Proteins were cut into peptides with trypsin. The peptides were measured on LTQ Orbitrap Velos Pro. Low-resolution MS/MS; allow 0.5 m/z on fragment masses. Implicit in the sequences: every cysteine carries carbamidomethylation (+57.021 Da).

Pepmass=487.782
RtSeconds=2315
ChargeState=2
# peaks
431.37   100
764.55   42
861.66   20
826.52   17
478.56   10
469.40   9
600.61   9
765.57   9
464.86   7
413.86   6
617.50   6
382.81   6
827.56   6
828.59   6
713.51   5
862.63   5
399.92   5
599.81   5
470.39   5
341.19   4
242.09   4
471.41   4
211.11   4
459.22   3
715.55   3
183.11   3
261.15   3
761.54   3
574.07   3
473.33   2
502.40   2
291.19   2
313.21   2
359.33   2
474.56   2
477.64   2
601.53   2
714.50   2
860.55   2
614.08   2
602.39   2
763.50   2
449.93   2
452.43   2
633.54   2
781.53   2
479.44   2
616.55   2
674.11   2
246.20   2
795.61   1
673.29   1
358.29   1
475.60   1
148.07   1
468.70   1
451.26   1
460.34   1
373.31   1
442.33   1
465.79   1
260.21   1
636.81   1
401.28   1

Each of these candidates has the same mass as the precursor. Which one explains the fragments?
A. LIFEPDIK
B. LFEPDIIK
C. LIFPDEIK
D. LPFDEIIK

D

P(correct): 0.99
Annotation: 502.40 is y4, 617.50 is y5, 764.55 is y6, 382.81 is y6 2+, 861.66 is y7, 431.37 is y7 2+, 473.33 is b4, 715.55 is b6, 828.59 is b7, 478.56 is precursor-H2O 2+, 765.57 is y6 M+1, 862.63 is y7 M+1